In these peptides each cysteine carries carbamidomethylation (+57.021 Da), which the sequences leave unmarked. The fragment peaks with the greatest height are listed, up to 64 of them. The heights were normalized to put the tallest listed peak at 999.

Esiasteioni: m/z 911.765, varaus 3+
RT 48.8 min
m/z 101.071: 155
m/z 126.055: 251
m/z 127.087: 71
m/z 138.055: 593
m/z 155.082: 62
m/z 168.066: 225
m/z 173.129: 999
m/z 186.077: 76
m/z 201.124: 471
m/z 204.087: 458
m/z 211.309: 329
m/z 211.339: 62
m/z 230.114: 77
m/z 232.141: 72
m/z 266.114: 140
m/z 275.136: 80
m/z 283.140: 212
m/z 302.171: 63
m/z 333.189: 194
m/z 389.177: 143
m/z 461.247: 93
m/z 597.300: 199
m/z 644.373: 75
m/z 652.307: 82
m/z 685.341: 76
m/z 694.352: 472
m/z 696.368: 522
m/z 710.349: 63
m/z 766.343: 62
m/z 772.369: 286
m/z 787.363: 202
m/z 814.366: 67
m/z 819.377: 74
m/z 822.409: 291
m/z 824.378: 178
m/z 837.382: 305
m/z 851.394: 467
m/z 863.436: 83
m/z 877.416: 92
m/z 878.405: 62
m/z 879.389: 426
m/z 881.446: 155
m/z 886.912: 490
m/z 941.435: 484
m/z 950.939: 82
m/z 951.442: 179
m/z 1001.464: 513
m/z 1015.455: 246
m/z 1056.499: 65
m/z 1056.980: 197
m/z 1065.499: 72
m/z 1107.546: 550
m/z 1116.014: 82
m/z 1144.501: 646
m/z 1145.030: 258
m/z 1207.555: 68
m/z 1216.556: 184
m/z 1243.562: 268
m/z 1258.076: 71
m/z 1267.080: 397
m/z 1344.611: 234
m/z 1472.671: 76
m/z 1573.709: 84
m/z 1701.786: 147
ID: TVTGSGTQTQAGATQTVEQDSSHQTGR
Match probability: 0.99
Calculated monoisotopic mass: 2732.2598 Da; Intensity explained: 51%; Source protein: Cornulin (CRNN, Q9UBG3); Taxon: Homo sapiens; Neutral mass: 2732.273 Da; Order not fixed by the main ion series: T1-V2, G4-G6, G12-A13, Q19-D20, S22-H23, G26-R27
Ions assigned:
173.129 a2
1144.501 y10
1001.464 y19++
886.912 y17++
201.124 b2
851.394 y16++
1267.080 y25++
772.369 y7
1243.562 y11
1015.455 y9
1344.611 y12
787.363 y14++
1056.980 y20-NH3++
333.189 y3
1216.556 y24++
951.442 y18++ 13C
101.071 Imm-Q
1701.786 y16
461.247 y4
1573.709 y14
950.939 y18++
1116.014 y21++
230.114 int. TQ
685.341 y6
1472.671 y13
1065.499 y20++
232.141 y2
1258.076 y25-H2O++
1207.555 y24-H2O++
814.366 y15-NH3++
1056.499 y20-H2O++
302.171 b3
878.405 y17-NH3++

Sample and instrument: The biological material was derived from Homo sapiens. Experimental condition: material: stimulated saliva; extract: LysC and trypsin digest; method: nano-LC C18 reversed phase, Q Exactive HF, top12 DDA HCD. Note that fragmentation was by HCD.